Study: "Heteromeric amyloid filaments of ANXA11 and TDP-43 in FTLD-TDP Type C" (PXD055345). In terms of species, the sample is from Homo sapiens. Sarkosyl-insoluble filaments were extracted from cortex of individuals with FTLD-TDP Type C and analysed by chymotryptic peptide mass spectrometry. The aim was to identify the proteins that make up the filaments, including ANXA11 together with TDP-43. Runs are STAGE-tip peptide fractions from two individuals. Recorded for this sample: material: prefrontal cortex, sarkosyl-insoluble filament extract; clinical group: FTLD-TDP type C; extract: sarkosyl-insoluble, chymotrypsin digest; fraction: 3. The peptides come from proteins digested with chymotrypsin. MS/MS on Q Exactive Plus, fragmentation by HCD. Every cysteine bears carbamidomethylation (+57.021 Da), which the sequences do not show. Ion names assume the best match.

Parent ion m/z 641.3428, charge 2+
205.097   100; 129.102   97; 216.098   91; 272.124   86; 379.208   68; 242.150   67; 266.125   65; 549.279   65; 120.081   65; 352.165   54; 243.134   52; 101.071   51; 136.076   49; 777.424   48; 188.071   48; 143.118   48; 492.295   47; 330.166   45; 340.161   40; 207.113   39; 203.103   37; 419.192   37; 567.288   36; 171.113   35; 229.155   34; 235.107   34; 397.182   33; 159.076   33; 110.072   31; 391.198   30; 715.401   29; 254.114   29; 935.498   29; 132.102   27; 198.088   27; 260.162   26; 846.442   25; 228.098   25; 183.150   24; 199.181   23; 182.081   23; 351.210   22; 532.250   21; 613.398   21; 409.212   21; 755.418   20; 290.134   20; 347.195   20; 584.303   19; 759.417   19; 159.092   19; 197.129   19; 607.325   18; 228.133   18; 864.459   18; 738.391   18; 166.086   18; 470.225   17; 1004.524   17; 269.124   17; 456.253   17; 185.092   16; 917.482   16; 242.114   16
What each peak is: [(132.102, "y1"), (260.162, "y2"), (347.195, "y3"), (715.401, "y7"), (171.113, "b2"), (228.133, "b3"), (567.288, "b7"), (777.424, "b9"), (864.459, "b10"), (935.498, "b11"), (242.150, "y2-H2O"), (243.134, "y2-NH3"), (330.166, "y3-NH3"), (549.279, "b7-H2O"), (759.417, "b9-H2O"), (846.442, "b10-H2O"), (917.482, "b11-H2O"), (1004.524, "b12-H2O"), (143.118, "a2"), (269.124, "internal-GPGG"), (340.161, "internal-PGGQ"), (584.303, "internal-PISASQ"), (101.071, "imm. Q")]
Rank 1: GLGPGGQPISASQL (secure, 99%)
Mods: none | Chemical formula: C55H92N16O19 | Error: -1.1 ppm | Bond coverage: 8 of 13